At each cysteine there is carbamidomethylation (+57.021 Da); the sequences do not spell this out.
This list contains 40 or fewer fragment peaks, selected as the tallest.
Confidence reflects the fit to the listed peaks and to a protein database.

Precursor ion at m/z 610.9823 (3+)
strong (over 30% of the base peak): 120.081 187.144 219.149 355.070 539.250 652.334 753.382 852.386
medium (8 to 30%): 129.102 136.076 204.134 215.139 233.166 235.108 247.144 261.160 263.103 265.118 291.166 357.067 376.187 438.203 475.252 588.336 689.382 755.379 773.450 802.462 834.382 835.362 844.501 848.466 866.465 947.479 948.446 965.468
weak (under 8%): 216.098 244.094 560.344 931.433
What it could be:
#1 FVNTFNELITITM[+15.9949]SGK 99%
Modifications: oxidation on M13 | Formula: C82H131N19O26S | Calculated mass: 1829.9233 Da | Bonds covered: 9 of 15 | Protein match: Solute carrier family 15 member 1 (SLC15A1, P46059) | Precursor neutral mass: 1829.925 Da | Order taken from the database: F1-V2, N3-E7, G15-K16
What each peak is:
ion	m/z
y7	753.382
y5	539.250
imm. F	120.081
a2	219.149
y6	652.334
int IT-CO	187.144
b7	852.386
y8	866.465
y7-CH4SO	689.382
b8-NH3	948.446
b7-NH3	835.362
b2	247.144
y5-CH4SO	475.252
y3	291.166
int IT	215.139
b8	965.468
y4	438.203
y1-H2O	129.102
b7-H2O	834.382
y6-CH4SO	588.336
y8-CH4SO	802.462
y2	204.134
int NE	244.094
int NT	216.098

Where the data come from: The biological material was derived from Homo sapiens. Enzyme: trypsin. Fragmentation | HCD.